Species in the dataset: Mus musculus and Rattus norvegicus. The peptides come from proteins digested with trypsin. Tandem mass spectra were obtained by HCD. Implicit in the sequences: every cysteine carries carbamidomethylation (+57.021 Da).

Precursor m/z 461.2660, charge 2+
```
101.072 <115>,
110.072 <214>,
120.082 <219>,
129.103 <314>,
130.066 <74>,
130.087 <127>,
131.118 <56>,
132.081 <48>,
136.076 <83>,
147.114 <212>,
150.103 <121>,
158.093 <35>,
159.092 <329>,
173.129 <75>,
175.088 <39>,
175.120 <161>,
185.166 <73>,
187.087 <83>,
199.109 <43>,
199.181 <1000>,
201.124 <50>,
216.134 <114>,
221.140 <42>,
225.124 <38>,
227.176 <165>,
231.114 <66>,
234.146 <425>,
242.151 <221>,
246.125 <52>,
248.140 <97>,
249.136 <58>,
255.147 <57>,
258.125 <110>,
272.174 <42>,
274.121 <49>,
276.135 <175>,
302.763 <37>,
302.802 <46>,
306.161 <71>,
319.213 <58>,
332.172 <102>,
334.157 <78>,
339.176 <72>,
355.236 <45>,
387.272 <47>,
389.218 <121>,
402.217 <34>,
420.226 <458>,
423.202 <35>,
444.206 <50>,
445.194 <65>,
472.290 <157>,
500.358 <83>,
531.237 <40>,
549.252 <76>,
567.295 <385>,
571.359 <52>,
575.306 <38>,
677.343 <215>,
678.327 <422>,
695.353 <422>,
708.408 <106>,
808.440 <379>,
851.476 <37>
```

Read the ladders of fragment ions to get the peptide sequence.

Precursor m/z 461.2660, charge 2+, neutral mass 920.517 Da.

y ladder as read from the C-terminus, with water plus a proton (19.018) as the base:
y1 147.114: +128.096 = K
y2 234.146: +87.032 = S
y3 420.226: +186.080 = W
y4 567.295: +147.069 = F
y5 695.353: +128.058 = Q
y6 808.440: +113.087 = L/I
Last y ion to MH+: 113.08 = L/I

b series, N-terminal residue first, counted from a proton (1.007):
b2 227.176: +226.169 = maybe L/I + L/I
b3 355.236: +128.060 = Q

Answer: the peptide is ILQFWSK, with calculated mass 920.512 Da. Note that the steps do not separate L from I.

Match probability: 99%
Ions assigned:
- 101.07: Imm-Q
- 120.08: Imm-F
- 129.10: y1-H2O
- 130.09: y1-NH3
- 147.11: y1
- 159.09: Imm-W
- 199.18: a2
- 216.13: y2-H2O
- 227.18: b2
- 234.15: y2
- 242.15: int LQ
- 246.13: int WS-CO
- 248.14: int QF-CO
- 274.12: int WS
- 276.14: int QF
- 306.16: int FW-CO
- 334.16: int FW
- 339.18: y5-H2O 2+
- 355.24: b3
- 389.22: int LQF
- 402.22: y3-H2O
- 420.23: y3
- 549.25: int QFWS
- 567.30: y4
- 677.34: y5-H2O
- 678.33: y5-NH3
- 695.35: y5
- 808.44: y6